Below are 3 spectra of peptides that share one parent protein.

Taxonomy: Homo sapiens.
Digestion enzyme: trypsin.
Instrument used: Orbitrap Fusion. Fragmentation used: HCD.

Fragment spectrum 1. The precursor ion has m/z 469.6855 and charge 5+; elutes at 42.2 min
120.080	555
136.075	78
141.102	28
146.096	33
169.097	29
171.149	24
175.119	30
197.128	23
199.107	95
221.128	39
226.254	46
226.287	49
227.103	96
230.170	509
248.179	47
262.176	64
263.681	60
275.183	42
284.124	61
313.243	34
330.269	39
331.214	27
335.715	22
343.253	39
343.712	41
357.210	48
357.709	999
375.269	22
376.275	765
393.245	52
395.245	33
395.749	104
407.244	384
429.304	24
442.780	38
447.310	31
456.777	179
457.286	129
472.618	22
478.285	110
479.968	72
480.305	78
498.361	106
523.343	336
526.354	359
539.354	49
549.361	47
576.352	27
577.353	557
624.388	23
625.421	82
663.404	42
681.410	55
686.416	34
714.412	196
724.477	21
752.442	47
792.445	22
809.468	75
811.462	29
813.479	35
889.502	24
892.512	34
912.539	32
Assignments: y1 +K(tmt) (376.275), y2 +F (523.343), y2++ (262.176), y3 +T (624.388), y4 +G (681.410), b1 +(tmt)-T (331.214), b2 +F (478.285), b3 +V (577.353), b4 +H (714.412), b4++ (357.709), b5 +V (813.479), b5++ (407.244), b6 +V (912.539), b6++ (456.777), b9+++ +PAK(tmt) (479.968), y4-H2O (663.404), y5-H2O (792.445), y6-H2O (889.502), a3 (549.361), a4 (686.416), int(PA-CO) (141.102), int(PA) (169.097), int(VP) (197.128), int(PE-CO) (199.107), int(PE) (227.103), int(PEG) (284.124), int(AK(tmt)) (429.304), int(PAK(tmt)) (526.354), int(VPAK(tmt)) (625.421), int(PAK(tmt)PEG) (809.468), imm. F (120.080), intact tag (230.170), b9+++ isotope (480.305)
Peptide: (tmt)-TFVHVVPAK(tmt)PEGTFK(tmt)
Confidence in the match: 99%
Close rivals: none

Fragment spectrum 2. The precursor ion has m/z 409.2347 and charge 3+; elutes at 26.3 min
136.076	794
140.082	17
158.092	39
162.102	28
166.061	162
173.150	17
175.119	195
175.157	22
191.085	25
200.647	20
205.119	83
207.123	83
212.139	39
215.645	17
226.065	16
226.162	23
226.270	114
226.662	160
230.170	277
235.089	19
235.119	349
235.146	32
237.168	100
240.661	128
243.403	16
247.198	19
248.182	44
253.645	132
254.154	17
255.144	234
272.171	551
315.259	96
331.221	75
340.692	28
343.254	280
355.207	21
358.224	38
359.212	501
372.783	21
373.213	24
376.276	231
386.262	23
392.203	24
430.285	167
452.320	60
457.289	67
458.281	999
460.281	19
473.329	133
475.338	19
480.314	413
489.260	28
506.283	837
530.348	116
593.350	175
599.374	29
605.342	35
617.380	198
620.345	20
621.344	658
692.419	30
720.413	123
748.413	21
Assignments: y1 +R (175.119), y2 +P (272.171), y3++ +H (205.119), y4 +P (506.283), y4++ (253.645), b1 +(tmt)-E (359.212), b2 +V (458.281), b3 +Y (621.344), b4 +V (720.413), y1-NH3 (158.092), y2-NH3 (255.144), y3-NH3 (392.203), y4-NH3 (489.260), a1 (331.221), a2 (430.285), a3 (593.350), a4 (692.419), int(PH-CO) (207.123), int(PH) (235.119), imm. Y (136.076), intact tag (230.170)
Peptide: (tmt)-EVYVPHPR
Confidence in the match: 99%
Close rivals: none

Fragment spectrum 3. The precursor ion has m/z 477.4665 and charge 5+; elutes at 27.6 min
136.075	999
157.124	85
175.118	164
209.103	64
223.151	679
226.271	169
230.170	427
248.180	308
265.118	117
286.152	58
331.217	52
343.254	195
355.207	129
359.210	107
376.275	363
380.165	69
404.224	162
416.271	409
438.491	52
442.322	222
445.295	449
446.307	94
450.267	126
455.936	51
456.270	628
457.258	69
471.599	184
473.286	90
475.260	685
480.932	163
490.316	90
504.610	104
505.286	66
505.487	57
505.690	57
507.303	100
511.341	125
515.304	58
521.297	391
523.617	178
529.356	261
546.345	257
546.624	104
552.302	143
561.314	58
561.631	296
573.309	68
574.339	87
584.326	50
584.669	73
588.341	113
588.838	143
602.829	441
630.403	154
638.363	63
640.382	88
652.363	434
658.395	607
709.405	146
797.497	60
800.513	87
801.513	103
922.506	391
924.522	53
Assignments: y1 +R (175.118), y3 +TQ (404.224), y4 +A (475.260), y5 +I (588.341), b5++ (521.297), b6++ +Y (602.829), b7++ +V (652.363), b8+++ +H (480.932), b9+++ +A (504.610), b10+++ +G (523.617), b11+++ +N (561.631), y2-NH3 (286.152), int(HAGN) (380.165), imm. Y (136.075), intact tag (230.170)
Peptide: (tmt)-K(tmt)MEGHYVHAGNIIATQR
Confidence in the match: 99%
Close rivals: none

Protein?
Large ribosomal subunit protein bL27m (MRPL27, Q9P0M9).

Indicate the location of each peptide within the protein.
KMEGHYVHAGNIIATQR (55-71), EVYVPHPR (102-109), TFVHVVPAKPEGTFK (129-143).

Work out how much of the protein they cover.
40 out of 148 residues (27%).